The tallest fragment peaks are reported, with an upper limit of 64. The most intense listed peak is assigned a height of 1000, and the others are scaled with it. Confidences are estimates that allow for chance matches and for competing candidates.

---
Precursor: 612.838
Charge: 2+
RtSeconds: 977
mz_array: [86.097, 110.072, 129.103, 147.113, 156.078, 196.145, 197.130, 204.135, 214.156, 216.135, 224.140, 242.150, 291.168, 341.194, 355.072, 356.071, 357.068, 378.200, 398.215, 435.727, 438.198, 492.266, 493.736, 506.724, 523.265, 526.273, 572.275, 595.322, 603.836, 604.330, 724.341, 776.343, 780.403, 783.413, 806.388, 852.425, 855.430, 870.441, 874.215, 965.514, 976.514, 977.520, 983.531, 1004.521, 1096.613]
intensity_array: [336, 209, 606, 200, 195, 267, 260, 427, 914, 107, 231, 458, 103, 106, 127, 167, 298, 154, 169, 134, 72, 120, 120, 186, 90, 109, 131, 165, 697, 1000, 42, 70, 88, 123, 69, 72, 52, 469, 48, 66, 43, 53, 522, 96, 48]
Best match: QIISKEQGHGK - 0.99
Mods: none
Matched intensity: 72%
Observed mass: 1223.661 Da
Stretches of unproven order: K5-E6
Fragment matches: 604.330 prec-17^2+, 214.156 a2, 603.836 prec-18^2+, 129.103 y1-18, 983.531 y9, 870.441 y8, 242.150 b2, 204.135 y2, 86.097 imm. L/I, 224.140 b2-18, 110.072 imm. H, 147.113 y1, 398.215 y4, 435.727 y8^2+, 783.413 y7, 492.266 y9^2+, 526.273 y5, 216.135 int. SK, 341.194 y3, 1004.521 b9-17, 852.425 y8-18, 965.514 y9-18, 1096.613 y10

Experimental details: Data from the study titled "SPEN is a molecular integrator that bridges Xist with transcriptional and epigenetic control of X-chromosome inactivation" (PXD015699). In terms of species, the sample is from Mus musculus. Experimental condition: material: nuclear extract; extract: GFP-trap immunoprecipitate. Proteolysis: trypsin. Note that the data were acquired on Q Exactive HF-X with HCD fragmentation.